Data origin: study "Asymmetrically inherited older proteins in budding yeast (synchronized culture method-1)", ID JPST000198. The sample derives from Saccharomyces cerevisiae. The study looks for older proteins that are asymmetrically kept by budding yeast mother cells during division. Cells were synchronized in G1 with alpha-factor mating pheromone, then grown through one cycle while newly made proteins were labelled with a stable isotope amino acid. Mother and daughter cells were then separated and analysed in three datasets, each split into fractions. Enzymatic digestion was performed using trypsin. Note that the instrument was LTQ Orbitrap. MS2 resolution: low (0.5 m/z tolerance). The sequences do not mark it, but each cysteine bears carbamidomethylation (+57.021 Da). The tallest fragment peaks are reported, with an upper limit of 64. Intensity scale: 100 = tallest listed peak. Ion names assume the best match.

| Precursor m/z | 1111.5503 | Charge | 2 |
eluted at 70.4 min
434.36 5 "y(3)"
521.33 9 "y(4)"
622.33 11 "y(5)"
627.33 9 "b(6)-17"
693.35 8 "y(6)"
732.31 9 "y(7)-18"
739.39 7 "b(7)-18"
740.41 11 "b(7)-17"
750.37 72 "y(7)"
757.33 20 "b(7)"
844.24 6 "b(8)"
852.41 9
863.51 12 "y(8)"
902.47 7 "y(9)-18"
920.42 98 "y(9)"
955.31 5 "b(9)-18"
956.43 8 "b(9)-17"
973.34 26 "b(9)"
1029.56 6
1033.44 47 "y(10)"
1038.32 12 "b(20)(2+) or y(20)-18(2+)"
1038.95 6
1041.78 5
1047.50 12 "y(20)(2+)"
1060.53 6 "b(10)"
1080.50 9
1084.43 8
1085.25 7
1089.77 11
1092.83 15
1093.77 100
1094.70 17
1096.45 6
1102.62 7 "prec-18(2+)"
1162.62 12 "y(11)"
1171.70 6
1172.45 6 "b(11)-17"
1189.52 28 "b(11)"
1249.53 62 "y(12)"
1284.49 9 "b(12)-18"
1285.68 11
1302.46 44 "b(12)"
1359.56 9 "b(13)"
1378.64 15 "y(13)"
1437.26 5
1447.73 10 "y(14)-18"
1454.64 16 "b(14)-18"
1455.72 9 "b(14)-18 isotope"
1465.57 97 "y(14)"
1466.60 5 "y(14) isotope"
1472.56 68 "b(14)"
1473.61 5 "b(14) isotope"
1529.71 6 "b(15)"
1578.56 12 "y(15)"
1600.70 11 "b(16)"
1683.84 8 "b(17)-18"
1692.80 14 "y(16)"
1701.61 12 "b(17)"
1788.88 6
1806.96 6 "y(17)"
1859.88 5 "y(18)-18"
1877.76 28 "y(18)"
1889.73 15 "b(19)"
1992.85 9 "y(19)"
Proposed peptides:
1. KTDANNISESEIGIGATSTWK (confidence 99%)
PTMs: none
Calculated mass: 2221.0863 Da
Precursor mass error: -0.1 ppm
Matched intensity: 80%
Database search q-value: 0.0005
Source protein: Protein transport protein SEC23 (SEC23, P15303)
Residues: 426-446
Observed mass: 2221.086 Da